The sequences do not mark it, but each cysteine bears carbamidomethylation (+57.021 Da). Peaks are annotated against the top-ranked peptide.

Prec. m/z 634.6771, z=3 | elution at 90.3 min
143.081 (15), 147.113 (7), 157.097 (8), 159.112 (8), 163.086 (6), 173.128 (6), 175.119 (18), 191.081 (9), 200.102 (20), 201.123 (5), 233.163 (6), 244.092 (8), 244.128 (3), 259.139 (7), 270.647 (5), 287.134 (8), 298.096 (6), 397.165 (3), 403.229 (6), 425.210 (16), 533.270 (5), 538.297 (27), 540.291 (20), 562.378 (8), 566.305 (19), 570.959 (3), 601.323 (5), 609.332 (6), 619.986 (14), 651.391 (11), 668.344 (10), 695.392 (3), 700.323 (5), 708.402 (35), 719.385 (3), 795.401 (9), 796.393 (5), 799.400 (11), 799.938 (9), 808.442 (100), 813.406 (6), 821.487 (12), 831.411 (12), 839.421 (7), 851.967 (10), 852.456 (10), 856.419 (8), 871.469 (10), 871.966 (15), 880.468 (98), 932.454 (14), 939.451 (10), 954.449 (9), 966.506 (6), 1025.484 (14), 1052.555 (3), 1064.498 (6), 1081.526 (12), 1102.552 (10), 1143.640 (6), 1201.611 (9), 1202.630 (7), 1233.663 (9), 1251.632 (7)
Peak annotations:
y1 175.119
y3 425.210
y4 538.297
y6 708.402
y7 821.487
y12++ 695.392
y14++ 808.442
y16++ 880.468
b1 143.081
b2 200.102
b3 287.134
b9 966.506
b10 1081.526
b12 1251.632
y16-H2O++ 871.469
b10-NH3 1064.498
a3 259.139
internal LS-CO 173.128
internal LS 201.123
y16-H2O++ isotope 871.966
Candidates:
1. [Carbamyl]-VGSPERPLSDLGLISYR, probability 99%
Molecular formula: C83H136N24O27 | Source protein: Histone acetyltransferase KAT7 (KAT7, O95251)

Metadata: Material from Homo sapiens was analysed. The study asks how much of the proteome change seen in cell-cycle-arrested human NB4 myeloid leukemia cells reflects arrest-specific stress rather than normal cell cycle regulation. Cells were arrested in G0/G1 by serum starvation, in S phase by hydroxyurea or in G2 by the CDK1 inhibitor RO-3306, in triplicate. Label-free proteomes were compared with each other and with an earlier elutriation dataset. Sample conditions: strain: NB4; material: cells; medium: RPMI-1640; method: label-free nanoLC-MS/MS, Q Exactive, Top10 HCD. For digestion, trypsin was used. The data were collected using HCD fragmentation.